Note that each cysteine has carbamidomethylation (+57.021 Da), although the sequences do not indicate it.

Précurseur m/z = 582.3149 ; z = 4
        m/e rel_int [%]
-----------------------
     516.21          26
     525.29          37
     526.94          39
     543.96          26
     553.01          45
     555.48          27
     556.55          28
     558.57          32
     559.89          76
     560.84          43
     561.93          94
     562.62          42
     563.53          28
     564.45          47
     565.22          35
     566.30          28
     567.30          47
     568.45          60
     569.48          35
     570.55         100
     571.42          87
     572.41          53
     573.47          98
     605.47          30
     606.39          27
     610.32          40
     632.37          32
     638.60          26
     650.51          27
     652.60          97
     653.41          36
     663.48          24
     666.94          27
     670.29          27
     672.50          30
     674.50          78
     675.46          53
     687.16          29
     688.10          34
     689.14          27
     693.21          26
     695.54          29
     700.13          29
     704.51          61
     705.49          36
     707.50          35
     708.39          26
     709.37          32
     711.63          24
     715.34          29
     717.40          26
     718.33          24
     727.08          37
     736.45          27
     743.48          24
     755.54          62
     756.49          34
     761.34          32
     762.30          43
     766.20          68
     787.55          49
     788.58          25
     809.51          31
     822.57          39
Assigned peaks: 610.32 y5, 709.37 y6, 755.54 y13^2, 809.51 b14^2
Sequences that fit:
  VKDVYVITDQIPVFVTM[+15.9949]SQK (prob. 0.90)
Mods: oxidation on M17
Molecular formula: C106H172N24O32S
Theoretical neutral mass: 2325.2290 Da
Matched intensity: 6%
Bonds covered: 3 of 19
Protein's organism: Mus musculus
Neutral mass: 2325.230 Da
Residues the ladder does not order: V1-I7, T8-F14, T16-K20

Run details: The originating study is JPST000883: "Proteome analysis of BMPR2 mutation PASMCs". The analysed material came from Mus musculus. Conditions of this sample: material: pulmonary artery smooth muscle cells; genotype: BMPR2 mutant, PERK conditional knockout; treatment: hypoxia. Proteins were cut into peptides with trypsin. The peptides were measured on Orbitrap Fusion ETD. The fragment scans are low resolution (about ±0.5 m/z).